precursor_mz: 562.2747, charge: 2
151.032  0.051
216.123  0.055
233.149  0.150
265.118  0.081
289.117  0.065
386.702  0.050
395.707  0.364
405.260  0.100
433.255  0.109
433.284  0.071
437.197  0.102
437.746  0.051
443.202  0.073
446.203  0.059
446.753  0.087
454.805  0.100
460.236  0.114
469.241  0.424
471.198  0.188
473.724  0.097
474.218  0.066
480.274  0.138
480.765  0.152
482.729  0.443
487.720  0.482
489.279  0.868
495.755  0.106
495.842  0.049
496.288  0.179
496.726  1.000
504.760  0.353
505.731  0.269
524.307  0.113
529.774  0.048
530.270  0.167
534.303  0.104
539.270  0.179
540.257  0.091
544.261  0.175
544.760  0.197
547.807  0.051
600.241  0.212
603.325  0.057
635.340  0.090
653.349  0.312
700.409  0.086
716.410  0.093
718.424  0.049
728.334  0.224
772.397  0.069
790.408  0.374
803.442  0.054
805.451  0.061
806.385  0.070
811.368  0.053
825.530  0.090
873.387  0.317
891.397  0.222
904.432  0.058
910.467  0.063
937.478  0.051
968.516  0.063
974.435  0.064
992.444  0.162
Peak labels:
  233.149 y2+
  524.307 y4+
  653.349 y5+
  790.408 y6+
  395.707 y6++
  937.478 y7+
  469.241 y7++
  504.760 y8++
  471.198 b4+
  600.241 b5+
  728.334 b6+
  891.397 b7+
  446.203 b7++
  992.444 b8+
  496.726 b8++
  635.340 y5-H2O+
  772.397 y6-H2O+
  386.702 y6-H2O++
  460.236 y7-H2O++
  495.755 y8-H2O++
  873.387 b7-H2O+
  437.197 b7-H2O++
  974.435 b8-H2O+
  487.720 b8-H2O++
  443.202 a4+
  265.118 YT internal
Rank 1: DAFHEKYTI
ID confidence: 0.99
PTMs: none
Molecular formula: C52H74N12O16
Calculated mass: 1122.5346 Da
Error: +0.2 ppm
Explained intensity: 55%
Bond coverage: 8 of 8
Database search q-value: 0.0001
Observed mass: 1122.535 Da
Residues the ladder does not order: none
Probably mixed in: RYSPVLSRF (2+), giving b5+ 603.325, b6+ 716.410, y6+ 718.424, b7+ 803.442, y7+ 805.451, y8+ 968.516

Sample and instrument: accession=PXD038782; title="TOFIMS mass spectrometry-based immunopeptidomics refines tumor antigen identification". The specimen is from Homo sapiens. Sample conditions: extract: HLA ligand immunoaffinity purification; method: Orbitrap Fusion Lumos DDA. Protease: none. Frag. method: CID.